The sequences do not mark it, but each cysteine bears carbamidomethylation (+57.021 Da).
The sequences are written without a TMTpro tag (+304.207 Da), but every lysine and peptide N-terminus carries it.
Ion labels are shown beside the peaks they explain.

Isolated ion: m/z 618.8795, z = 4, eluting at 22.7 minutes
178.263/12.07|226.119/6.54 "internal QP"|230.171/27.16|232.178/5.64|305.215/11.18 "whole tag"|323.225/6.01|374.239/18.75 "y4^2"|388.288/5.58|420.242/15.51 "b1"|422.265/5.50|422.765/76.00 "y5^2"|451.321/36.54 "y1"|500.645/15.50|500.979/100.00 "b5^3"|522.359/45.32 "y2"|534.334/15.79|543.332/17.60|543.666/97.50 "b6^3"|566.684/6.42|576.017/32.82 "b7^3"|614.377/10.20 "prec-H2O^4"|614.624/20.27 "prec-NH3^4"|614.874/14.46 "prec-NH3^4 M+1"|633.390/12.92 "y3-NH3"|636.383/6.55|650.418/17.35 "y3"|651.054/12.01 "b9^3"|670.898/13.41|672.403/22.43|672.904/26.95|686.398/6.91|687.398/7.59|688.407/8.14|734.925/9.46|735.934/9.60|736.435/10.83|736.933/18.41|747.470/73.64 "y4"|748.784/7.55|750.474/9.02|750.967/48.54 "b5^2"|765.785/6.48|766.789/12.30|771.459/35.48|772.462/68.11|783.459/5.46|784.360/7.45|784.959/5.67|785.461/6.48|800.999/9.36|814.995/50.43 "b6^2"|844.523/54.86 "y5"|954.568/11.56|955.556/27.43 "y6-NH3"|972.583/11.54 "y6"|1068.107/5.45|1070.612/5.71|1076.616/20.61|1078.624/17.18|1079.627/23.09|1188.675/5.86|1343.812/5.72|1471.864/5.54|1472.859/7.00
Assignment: DKKTDQPPQAK - firm
Calculated mass: 2471.4854 Da; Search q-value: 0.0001; From protein: Heat shock 70 kDa protein 4 (Hspa4, Q61316); Position in protein: 560-570; Precursor neutral mass: 2471.489 Da

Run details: The sample analysed here came from Mus musculus. Experimental condition: material: heart. Digested with trypsin. Setup: Orbitrap Fusion Lumos, HCD.